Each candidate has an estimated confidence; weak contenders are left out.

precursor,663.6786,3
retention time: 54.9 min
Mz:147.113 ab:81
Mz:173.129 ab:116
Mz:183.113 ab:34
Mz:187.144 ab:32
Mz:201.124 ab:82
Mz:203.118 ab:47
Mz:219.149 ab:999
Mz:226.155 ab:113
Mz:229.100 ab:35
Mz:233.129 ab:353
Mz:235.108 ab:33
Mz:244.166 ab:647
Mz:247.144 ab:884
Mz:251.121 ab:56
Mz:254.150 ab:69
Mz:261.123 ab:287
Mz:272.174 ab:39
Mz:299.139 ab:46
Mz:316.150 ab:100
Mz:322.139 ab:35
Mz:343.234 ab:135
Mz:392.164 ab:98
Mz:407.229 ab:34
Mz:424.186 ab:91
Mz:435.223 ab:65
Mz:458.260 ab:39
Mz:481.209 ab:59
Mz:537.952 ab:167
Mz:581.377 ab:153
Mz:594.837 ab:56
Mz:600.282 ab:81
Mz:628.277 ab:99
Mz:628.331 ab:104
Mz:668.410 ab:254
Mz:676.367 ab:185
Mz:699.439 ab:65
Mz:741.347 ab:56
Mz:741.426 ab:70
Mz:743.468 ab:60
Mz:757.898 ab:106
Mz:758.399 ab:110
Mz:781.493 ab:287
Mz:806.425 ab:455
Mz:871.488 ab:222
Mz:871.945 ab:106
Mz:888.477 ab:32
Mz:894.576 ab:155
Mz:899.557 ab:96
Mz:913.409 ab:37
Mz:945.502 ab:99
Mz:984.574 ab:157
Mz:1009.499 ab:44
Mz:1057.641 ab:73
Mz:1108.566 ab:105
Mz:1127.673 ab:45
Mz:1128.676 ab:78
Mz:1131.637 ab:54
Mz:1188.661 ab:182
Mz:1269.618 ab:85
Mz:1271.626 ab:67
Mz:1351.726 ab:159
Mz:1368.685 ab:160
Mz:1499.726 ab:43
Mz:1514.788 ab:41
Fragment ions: 147.11 y1, 244.17 y2, 343.23 y3, 458.26 y4, 699.44 y6, 871.49 y8, 984.57 y9, 1131.64 y10, 1188.66 y11, 594.84 y11^2, 1351.73 y12, 676.37 y12^2, 1514.79 y13, 757.90 y13^2, 806.43 y14^2, 537.95 y14^3, 871.95 y15^2, 247.14 b2, 226.16 y2-H2O, 219.15 a2, 229.10 internal MP, 233.13 internal PY-CO, 261.12 internal PY, 392.16 internal MPY, 424.19 internal PYY, 481.21 internal PYYG, 628.28 internal PYYGF, 758.40 y13^2 M+1
Candidates, best first:
1. VFMPYYGFIGDKIDVPK	0.99
PTMs: none
Calculated monoisotopic mass: 1988.0118 Da
Precursor mass error: +1.1 ppm
Explained intensity: 67%
Backbone bonds with an ion: 13 of 16
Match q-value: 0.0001
Protein's organism: Synechocystis sp.
Observed mass: 1988.014 Da
Stretches of unproven order: V1-F2, G10-D11, K12-I13

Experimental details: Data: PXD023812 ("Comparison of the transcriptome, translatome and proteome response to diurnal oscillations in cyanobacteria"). The biological material was derived from Synechocystis sp. PCC 6803 substr. GT-I. The sample: strain: PCC 6803 substrain GT-I; material: cells; medium: BG-11; setting: turbidostat photobioreactor, artificial day-night light regime, 7% CO2. Proteolytic enzyme: trypsin. Fragmentation: HCD; instrument: Q Exactive HF.